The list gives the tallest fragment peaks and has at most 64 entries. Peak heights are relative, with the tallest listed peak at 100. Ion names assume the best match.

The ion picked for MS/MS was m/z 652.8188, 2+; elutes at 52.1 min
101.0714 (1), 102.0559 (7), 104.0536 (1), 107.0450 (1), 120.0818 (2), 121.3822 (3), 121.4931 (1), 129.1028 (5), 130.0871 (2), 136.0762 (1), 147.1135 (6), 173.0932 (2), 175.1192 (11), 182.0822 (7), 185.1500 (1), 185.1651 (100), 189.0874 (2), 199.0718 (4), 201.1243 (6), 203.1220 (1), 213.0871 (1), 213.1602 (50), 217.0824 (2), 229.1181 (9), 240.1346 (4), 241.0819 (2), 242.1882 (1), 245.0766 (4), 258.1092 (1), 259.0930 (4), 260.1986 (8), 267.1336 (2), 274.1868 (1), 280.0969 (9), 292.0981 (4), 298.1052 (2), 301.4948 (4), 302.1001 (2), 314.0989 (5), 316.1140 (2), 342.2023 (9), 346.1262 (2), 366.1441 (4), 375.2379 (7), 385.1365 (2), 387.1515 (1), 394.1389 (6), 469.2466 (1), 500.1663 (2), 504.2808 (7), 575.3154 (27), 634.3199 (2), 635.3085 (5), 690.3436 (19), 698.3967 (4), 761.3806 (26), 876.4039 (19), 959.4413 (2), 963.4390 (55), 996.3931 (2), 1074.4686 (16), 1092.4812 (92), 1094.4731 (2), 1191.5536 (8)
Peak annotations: y1 +R at 175.1192, y2 +V at 274.1868, y3 +T at 375.2379, y4 +E at 504.2808, y5 +A at 575.3154, y6 +D at 690.3436, y7 +A at 761.3806, y8 +D at 876.4039, y9 +S at 963.4390, y10 +E at 1092.4812, y11 +V at 1191.5536, b2 +LV at 213.1602, b3 +E at 342.2023, y10-H2O at 1074.4686, a2 at 185.1651, int ES-CO at 189.0874, int ES-H2O at 199.0718, int TV at 201.1243, int ES at 217.0824, int VE at 229.1181, int ADA at 258.1092, int DAE-H2O at 298.1052, int DAD at 302.1001, int DAE at 316.1140, int ADAE at 387.1515, E immonium at 102.0559
Peptide: LVESDADAETVR, probability 0.99
Chemical formula: C53H89N15O23 | Calculated monoisotopic mass: 1303.6256 Da | Mass error: -1.9 ppm | Matched intensity: 80% | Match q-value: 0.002 | Protein's organism: Gallus gallus | Measured neutral mass: 1303.623 Da

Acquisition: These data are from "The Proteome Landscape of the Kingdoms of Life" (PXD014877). Experimental condition: organism: Gallus gallus; fraction: high-pH fraction 7. The peptides come from proteins digested with trypsin. Instrument: Q Exactive; fragmentation: HCD.